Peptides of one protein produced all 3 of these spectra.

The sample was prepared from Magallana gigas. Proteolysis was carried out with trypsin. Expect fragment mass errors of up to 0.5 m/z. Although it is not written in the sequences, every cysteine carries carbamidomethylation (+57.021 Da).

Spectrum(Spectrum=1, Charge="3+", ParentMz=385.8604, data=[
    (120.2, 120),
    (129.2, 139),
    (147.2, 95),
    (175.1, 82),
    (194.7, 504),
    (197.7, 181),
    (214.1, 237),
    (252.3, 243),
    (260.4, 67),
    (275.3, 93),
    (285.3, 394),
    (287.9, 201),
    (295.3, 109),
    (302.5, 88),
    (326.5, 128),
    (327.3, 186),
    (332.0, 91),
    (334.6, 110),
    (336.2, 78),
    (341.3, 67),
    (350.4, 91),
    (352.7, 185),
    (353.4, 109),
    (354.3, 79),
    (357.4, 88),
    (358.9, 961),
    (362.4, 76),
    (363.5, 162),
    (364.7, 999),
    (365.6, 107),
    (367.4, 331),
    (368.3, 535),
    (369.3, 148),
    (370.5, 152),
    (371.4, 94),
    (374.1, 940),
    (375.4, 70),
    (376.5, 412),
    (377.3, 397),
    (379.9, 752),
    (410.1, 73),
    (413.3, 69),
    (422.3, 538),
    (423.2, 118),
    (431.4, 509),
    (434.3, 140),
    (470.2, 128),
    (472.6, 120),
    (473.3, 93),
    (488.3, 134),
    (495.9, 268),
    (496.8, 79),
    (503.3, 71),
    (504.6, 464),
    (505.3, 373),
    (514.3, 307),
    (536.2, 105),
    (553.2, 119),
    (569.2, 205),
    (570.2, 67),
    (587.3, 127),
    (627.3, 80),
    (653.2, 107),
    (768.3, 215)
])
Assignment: FM(ox)DKDDLKK
Probability correct: 0.90
Other candidates: none close
Fragment annotation: y6++ at 374.1; p-H2O+++ at 379.9; y7++ at 431.4; y3++ at 194.7; y8++ at 504.6; y4++ at 252.3; b6 at 768.3; b5++ at 327.3; imm. F at 120.2; b2 at 295.3; b5 at 653.2; y1 at 147.2; y2 at 275.3; b3 at 410.1; y4 at 503.3

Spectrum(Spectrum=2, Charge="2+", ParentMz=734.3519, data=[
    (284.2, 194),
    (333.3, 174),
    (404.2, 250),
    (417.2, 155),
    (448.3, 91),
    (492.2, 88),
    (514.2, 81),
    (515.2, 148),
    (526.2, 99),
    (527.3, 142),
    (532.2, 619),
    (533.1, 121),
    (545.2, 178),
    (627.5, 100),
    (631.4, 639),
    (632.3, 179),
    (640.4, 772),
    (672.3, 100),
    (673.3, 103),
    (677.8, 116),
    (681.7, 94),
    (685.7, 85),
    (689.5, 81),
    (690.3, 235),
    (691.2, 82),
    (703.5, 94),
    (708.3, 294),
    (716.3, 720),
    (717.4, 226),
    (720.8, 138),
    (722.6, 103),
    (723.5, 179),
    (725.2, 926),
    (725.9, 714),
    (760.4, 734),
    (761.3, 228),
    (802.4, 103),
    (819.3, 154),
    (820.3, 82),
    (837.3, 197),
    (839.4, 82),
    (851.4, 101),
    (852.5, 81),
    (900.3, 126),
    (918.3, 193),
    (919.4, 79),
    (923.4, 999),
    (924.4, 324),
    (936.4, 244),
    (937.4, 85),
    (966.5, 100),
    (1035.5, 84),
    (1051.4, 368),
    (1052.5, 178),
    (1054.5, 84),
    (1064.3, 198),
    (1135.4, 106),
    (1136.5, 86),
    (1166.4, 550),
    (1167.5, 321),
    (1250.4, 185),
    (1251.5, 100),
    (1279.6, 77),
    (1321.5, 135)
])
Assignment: STLDQYEVQADAK
Probability correct: 0.99
Other candidates: none close
Fragment annotation: y8 at 923.4; p-H2O++ at 725.2; y11++ at 640.4; y7 at 760.4; y6 at 631.4; y5 at 532.2; y10 at 1166.4; y9 at 1051.4; y8 13C at 924.4; y10 13C at 1167.5; b6 at 708.3; y4 at 404.2; b8 at 936.4; b6-H2O at 690.3; y7 13C at 761.3; b9 at 1064.3; b7 at 837.3; b3-H2O at 284.2; b8-H2O at 918.3; b11 at 1250.4; y6 13C at 632.3; b5 at 545.2; y9 13C at 1052.5; y3 at 333.3; b4 at 417.2; b7-H2O at 819.3; y5-NH3 at 515.2; b5-H2O at 527.3; b12 at 1321.5; y5 13C at 533.1; b10 at 1135.4; b11 13C at 1251.5; y9++ at 526.2; b10 13C at 1136.5; b8 13C at 937.4; b7-H2O 13C at 820.3; y5-H2O at 514.2; y11 at 1279.6

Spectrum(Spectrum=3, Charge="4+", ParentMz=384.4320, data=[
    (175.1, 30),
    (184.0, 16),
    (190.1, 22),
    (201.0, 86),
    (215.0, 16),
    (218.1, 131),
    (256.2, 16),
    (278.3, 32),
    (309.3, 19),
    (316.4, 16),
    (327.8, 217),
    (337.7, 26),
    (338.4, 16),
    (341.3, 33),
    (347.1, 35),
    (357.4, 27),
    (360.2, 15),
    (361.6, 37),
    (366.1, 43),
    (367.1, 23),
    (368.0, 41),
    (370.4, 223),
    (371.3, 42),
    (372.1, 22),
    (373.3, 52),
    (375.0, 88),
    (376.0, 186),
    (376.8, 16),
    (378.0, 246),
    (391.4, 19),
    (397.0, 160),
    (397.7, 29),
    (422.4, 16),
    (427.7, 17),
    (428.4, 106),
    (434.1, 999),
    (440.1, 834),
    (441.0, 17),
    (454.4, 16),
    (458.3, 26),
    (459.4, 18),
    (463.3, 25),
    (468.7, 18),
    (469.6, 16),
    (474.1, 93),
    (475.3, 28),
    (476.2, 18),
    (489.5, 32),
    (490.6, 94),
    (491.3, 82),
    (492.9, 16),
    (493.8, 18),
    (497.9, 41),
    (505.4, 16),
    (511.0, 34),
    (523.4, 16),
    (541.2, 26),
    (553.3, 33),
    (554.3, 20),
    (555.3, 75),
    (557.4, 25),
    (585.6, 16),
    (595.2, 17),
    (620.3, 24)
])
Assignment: GCEAHPDLNISHGK
Probability correct: 0.99
Other candidates: none close
Fragment annotation: y12-H2O+++ or y8-NH3++ at 434.1; y12+++ at 440.1; y9+++ at 327.8; y11+++ at 397.0; b2 at 218.1; y4 at 428.4; y9++ at 490.6; b5 at 555.3; b9++ at 497.9; b3 at 347.1; y3 at 341.3; a2 at 190.1

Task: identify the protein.
Fermitin family-like protein 2 (CGI_10011808, K1QAR9).

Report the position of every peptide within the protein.
STLDQYEVQADAK (74-86), FMDKDDLKK (140-148), GCEAHPDLNISHGK (446-459).

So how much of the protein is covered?
6% of the protein: 36 of 619 residues.